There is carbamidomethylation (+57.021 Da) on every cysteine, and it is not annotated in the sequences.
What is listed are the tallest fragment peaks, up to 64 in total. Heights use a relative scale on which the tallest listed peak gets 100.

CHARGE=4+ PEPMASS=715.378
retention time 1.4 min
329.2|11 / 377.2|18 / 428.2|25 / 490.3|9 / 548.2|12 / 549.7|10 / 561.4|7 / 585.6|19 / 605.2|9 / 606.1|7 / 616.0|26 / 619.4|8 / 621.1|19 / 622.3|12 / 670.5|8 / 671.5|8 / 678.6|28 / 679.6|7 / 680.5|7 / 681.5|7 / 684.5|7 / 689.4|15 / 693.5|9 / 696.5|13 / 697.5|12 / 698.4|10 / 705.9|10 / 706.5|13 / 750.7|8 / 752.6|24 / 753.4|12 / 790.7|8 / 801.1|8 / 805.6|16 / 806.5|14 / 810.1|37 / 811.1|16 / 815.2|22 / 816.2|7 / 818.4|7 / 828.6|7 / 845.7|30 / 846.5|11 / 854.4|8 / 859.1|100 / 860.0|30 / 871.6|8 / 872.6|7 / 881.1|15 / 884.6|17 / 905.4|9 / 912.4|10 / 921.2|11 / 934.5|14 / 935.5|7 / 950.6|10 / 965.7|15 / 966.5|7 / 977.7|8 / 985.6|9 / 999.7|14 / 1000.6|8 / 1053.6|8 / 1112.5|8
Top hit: YGLTIKPVILAADGSEPDLSEQALTEK
Estimated probability: 0.99
Matched intensity: 38%
Bond coverage: 15 of 26
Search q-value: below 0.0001
Order taken from the database: Y1-I5, K6-I9, G14-S15, P17-D18, T25-K27
Fragment assignments:
377.2	y(3)+
490.3	y(4)+
548.2	b(5)+
561.4	y(5)+
585.6	b(11)++
616.0	y(11)++
621.1	b(12)++
678.6	b(13)++
689.4	y(6)+
750.7	b(15)++
752.6	y(14)++
810.1	y(15)++
815.2	b(16)++
818.4	y(7)+
845.7	y(16)++
854.4	b(8)-H2O+ or b(17)-H2O++
881.1	y(17)++
905.4	y(8)+
921.2	b(18)++
977.7	b(19)++
985.6	b(9)+

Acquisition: The protease used was trypsin. Measured on LTQ Orbitrap Velos. Fragments were measured at unit resolution, so match them within 0.5 m/z.